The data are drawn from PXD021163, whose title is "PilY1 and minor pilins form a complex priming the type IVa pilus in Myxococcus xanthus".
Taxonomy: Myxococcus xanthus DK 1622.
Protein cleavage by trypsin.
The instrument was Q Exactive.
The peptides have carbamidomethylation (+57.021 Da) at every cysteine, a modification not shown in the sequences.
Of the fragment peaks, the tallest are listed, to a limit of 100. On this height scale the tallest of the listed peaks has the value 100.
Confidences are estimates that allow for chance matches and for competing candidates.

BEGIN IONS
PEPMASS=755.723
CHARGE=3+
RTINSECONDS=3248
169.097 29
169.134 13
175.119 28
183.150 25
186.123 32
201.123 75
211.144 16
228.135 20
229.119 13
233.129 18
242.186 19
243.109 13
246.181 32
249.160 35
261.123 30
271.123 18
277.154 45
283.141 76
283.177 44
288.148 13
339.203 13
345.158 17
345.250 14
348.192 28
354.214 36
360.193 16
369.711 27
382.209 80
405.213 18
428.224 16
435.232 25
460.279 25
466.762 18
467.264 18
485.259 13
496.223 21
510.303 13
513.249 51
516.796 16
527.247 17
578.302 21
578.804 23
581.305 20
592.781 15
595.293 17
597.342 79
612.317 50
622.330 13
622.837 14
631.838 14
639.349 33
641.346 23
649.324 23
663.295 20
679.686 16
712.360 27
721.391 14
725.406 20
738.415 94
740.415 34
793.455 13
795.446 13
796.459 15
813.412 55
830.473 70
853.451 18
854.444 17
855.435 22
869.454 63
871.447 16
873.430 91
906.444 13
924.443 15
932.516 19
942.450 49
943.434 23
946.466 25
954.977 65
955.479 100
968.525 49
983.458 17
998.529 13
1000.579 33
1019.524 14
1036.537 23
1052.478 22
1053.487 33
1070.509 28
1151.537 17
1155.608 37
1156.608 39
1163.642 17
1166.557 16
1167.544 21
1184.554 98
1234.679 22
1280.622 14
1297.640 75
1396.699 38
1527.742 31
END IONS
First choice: DLKPANVMVLNQETDHDVVK, 99%
Chemical formula: C97H161N27O33S
Intensity explained: 56%
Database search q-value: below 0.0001
Organism: Myxococcus xanthus
Order not fixed by the main ion series: D1-L2, A5-N6, V19-K20
Annotated peaks: 246.18 -> y2 | 345.25 -> y3 | 460.28 -> y4 | 597.34 -> y5 | 712.36 -> y6 | 813.41 -> y7 | 942.45 -> y8 | 1070.51 -> y9 | 1184.55 -> y10 | 592.78 -> y10 2+ | 1297.64 -> y11 | 649.32 -> y11 2+ | 1396.70 -> y12 | 1527.74 -> y13 | 906.44 -> y16 2+ | 954.98 -> y17 2+ | 679.69 -> y18 3+ | 229.12 -> b2 | 639.35 -> b6 | 738.42 -> b7 | 369.71 -> b7 2+ | 869.45 -> b8 | 435.23 -> b8 2+ | 968.53 -> b9 | 924.44 -> y8-H2O | 1053.49 -> y9-NH3 | 527.25 -> y9-NH3 2+ | 1166.56 -> y10-H2O | 1167.54 -> y10-NH3 | 1280.62 -> y11-NH3 | 946.47 -> y17-NH3 2+ | 339.20 -> b3-H2O | 721.39 -> b7-NH3 | 201.12 -> a2 | 169.10 -> int. PA | 228.14 -> int. LN | 242.19 -> int. LK | 243.11 -> int. NQ | 283.14 -> int. PAN | 345.16 -> int. NVM | 382.21 -> int. PANV | 513.25 -> int. PANVM | 612.32 -> int. PANVMV | 955.48 -> y17 2+ M+1